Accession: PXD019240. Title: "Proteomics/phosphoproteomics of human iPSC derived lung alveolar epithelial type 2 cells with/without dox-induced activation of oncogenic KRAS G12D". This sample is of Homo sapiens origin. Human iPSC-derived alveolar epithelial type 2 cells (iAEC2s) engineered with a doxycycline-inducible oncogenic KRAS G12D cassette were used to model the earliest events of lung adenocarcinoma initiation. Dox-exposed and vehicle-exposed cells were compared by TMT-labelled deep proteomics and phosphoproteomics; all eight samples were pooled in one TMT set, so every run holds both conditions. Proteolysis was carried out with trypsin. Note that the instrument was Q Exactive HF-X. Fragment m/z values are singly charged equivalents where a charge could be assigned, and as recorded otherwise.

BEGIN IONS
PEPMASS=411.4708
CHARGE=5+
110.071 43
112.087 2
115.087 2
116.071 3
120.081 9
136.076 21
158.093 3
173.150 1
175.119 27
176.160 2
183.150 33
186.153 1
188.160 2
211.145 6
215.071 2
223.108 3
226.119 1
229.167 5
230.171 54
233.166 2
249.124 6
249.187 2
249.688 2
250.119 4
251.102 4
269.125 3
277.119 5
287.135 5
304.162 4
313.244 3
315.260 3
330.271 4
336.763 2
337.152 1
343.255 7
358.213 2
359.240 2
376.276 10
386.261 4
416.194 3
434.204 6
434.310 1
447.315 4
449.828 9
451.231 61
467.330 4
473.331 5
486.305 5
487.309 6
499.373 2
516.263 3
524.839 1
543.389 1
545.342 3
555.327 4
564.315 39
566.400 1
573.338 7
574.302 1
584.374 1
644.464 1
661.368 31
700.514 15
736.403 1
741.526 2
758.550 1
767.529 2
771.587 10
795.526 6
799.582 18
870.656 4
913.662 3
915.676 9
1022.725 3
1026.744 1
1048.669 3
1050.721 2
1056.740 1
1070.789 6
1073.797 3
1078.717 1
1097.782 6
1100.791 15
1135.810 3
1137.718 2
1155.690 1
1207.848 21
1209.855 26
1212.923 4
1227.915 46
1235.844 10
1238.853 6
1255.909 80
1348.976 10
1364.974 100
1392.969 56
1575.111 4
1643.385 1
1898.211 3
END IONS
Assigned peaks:
- imm. H, 110.071
- imm. R-NH3, 112.087
- imm. F, 120.081
- y1-NH3+, 158.093
- y1+, 175.119
- int(PI-CO), 183.150
- int(PI), 211.145
- y3++, 226.119
- tag ion, 230.171
- int(FE-CO), 249.124
- int(FE), 277.119
- y2-NH3+, 287.135
- y2+, 304.162
- a1+, 315.260
- b1+, 343.255
- int(PIF), 358.213
- y3-NH3+, 434.204
- b4++, 449.828
- y3+, 451.231
- y4+, 564.315
- y5+, 661.368
- b2+, 700.514
- a3+, 771.587
- b3+, 799.582
- int(K(tmt)VVK(tmt)), 913.662
- y7+, 1155.690
- a5+, 1227.915
- b5+, 1255.909
- a6+, 1364.974
- b6+, 1392.969
Ranked matches:
  (tmt)-IK(tmt)VVK(tmt)HPIFER [99%]
Cleavages seen: 10 of 10 | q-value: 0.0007 | Protein's organism: Homo sapiens | Observed mass: 2052.318 Da | Residues the ladder does not order: none